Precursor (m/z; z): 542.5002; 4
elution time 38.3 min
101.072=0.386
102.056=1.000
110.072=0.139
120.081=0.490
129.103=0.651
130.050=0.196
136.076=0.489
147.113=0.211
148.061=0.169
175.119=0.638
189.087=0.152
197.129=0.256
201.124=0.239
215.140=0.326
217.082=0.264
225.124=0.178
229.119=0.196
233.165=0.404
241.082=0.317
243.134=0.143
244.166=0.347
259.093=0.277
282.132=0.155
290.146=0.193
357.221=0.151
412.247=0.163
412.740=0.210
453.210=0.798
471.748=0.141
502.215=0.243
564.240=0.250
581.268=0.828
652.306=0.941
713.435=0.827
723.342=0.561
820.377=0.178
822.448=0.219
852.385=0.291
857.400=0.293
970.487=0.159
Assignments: 175.119 = y1 +R, 290.146 = y2 +D, 453.210 = y3 +Y, 581.268 = y4 +Q, 652.306 = y5 +A, 723.342 = y6 +A, 852.385 = y7 +E, 229.119 = b2 +VE, 857.400 = b9, 970.487 = b10 +I, 564.240 = y4-NH3, 282.132 = y4-H2O++, 201.124 = a2, 189.087 = int(SE-CO), 217.082 = int(SE), 241.082 = int(EE-H2O), 259.093 = int(EE), 101.072 = Imm-Q, 102.056 = Imm-E, 136.076 = Imm-Y
Proposed peptide: VEKEEAGGGISEEEAAQYDR, high
Modifications: none
Chemical formula: C89H139N25O38
Bonds covered: 10 of 19
From protein: SUMO-activating enzyme subunit 1 (SAE1, Q9UBE0)
Protein positions: 2-21
Taxon: Homo sapiens
Neutral mass: 2165.972 Da
Residues whose order the peaks leave open: V1-E2, K3-G9, S11-E13

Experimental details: organism=Homo sapiens. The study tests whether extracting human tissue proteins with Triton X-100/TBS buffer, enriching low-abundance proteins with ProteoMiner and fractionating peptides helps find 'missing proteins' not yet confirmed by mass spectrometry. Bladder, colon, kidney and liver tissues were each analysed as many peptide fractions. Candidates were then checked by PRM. Sample details: material: bladder tissue; method: LC-MS/MS, Q Exactive HF. The peptides result from digestion with trypsin. Precursor fragmentation: HCD.